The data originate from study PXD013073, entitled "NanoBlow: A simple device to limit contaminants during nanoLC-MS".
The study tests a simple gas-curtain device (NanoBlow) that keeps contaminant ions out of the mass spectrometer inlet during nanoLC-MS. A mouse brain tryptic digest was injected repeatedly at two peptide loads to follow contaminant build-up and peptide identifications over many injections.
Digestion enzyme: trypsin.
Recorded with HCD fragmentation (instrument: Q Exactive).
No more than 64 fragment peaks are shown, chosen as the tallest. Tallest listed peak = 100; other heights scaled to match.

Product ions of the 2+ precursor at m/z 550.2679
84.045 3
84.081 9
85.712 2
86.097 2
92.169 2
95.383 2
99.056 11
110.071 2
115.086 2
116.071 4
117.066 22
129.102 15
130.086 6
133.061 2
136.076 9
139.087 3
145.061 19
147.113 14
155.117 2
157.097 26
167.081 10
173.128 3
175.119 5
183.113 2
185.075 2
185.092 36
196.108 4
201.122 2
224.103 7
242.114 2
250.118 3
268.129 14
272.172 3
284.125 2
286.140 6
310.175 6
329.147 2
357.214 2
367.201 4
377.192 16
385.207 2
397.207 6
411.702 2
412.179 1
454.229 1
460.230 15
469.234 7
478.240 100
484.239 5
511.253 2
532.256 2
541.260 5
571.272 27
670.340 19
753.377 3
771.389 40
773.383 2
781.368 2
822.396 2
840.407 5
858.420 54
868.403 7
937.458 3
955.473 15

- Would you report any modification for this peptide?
  None.

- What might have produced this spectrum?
    GSPSTVSSSYK (99%)

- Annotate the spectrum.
  imm(K-NH3) 84.081; a2 117.066; y1-H2O 129.102; y1-NH3 130.086; imm(Y) 136.076; b2 145.061; y1 147.113; SP-CO internal 157.097; SP-H2O internal 167.081; TV-CO internal 173.128; TV-H2O internal 183.113; SP internal 185.092; TV internal 201.122; b3-H2O 224.103; b3 242.114; y5^2+ 286.140; y2 310.175; b4 329.147; y7-H2O^2+ 377.192; PSTV internal 385.207; y3 397.207; b5-H2O 412.179; y9-H2O^2+ 469.234; y9^2+ 478.240; y4 484.239; b6-H2O 511.253; precursor-H2O^2+ 541.260; y5 571.272; y6 670.340; y7-H2O 753.377; y7 771.389; y8-H2O 840.407; y8 858.420; y9-H2O 937.458; y9 955.473